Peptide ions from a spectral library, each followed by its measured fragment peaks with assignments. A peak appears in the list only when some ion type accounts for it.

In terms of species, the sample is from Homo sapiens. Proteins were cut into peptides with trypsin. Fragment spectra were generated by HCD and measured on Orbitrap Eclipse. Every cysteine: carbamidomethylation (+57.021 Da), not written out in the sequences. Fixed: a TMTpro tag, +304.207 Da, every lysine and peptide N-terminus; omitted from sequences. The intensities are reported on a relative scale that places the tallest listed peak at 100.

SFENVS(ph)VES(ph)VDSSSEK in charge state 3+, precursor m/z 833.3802
305.214 12 tag ion
392.246 17 b1
451.319 72 y1
539.314 27 b2
562.352 8 y2-H2O
580.362 41 y2
640.361 8 a3
667.394 58 y3
668.356 60 b3
754.423 38 y4
782.399 100 b4
841.456 43 y5
853.471 11 a5
881.466 34 b5
938.473 13 y6-H2O
950.488 57 b6-H3PO4
956.483 61 y6
1049.555 42 b7-H3PO4
1124.571 6 y8-H3PO4
1178.597 11 b8-H3PO4
1253.615 8 y9-H3PO4
Confidence in the match: firm, 99%

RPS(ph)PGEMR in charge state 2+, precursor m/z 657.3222
112.087 2 R-NH3 immonium
175.118 7 y1
284.123 2 internal PGE
289.132 2 y2-NH3
306.159 17 y2
461.315 11 b1
571.264 2 y5-H2O
572.249 2 y5-NH3
589.275 19 y5
608.332 100 p-H3PO4++
627.389 15 b3-H3PO4
755.348 14 y7-H3PO4
910.504 6 b6-H3PO4
Confidence in the match: firm, 99%

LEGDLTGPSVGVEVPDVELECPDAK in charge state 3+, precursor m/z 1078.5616
157.097 15 internal VG
167.081 19 internal PS-H2O
185.091 22 internal PS
213.086 62 internal PD
224.102 28 internal GPS-H2O
229.117 14 internal DL
242.113 8 internal GPS
266.149 10 internal PSV-H2O
284.160 15 internal PSV
286.139 9 internal GDL
305.213 21 tag ion
312.154 36 internal VPD
326.170 8 internal EVP
341.181 10 internal GPSV
373.117 7 internal CPD
390.303 12 a1
418.298 50 b1
441.197 29 internal EVPD
451.319 45 y1
522.356 54 y2
547.340 22 b2
554.280 12 internal PDVEL
604.361 7 b3
637.383 13 y3
683.322 7 internal PDVELE
719.388 100 b4
734.435 94 y4
804.476 8 a5
832.472 64 b5
894.465 35 y5
915.509 25 b6-H2O
933.518 71 b6
972.529 18 b7-H2O
990.539 61 b7
1023.507 15 y6
1136.590 7 y7
1156.614 22 b9-H2O
1174.625 17 b9
1255.681 9 b10-H2O
1330.713 9 b11
1576.778 10 y11
1577.783 12 y11 iso1
Confidence in the match: firm, 99%

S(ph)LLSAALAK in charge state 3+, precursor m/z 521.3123
305.213 77 tag ion
451.319 94 y1
487.319 100 b2-H3PO4
585.294 16 b2
600.403 27 b3-H3PO4
635.440 30 y3
687.434 14 b4-H3PO4
698.378 14 b3
758.471 21 b5-H3PO4
767.401 59 b4-H2O
829.510 20 b6-H3PO4
838.438 13 b5-H2O
Confidence in the match: firm, 99%